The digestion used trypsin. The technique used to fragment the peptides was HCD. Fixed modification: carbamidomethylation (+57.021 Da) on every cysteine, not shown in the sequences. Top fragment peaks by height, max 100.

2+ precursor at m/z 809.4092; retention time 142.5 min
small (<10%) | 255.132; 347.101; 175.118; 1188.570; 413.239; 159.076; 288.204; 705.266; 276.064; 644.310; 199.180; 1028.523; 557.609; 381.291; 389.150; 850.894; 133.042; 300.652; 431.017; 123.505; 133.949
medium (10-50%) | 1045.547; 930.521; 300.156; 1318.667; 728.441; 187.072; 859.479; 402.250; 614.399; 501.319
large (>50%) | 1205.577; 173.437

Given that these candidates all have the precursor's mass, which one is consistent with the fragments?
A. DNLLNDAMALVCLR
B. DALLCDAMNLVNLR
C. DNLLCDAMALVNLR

Chosen: B (DALLCDAMNLVNLR). b and y ions matched in the spectrum: 2 for A, 14 for B and 5 for C.

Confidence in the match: 99%
Labelled peaks: immonium C(cam) (133.042) | a2 (159.076) | y1 (175.118) | b2 (187.072) | int CD (276.064) | y2 (288.204) | b3 (300.156) | int CDA (347.101) | int LCD (389.150) | y3 (402.250) | b4 (413.239) | y4 (501.319) | y5 (614.399) | y6 (728.441) | y7 (859.479) | y8 (930.521) | y9-NH3 (1028.523) | y9 (1045.547) | y10 (1205.577) | y11 (1318.667)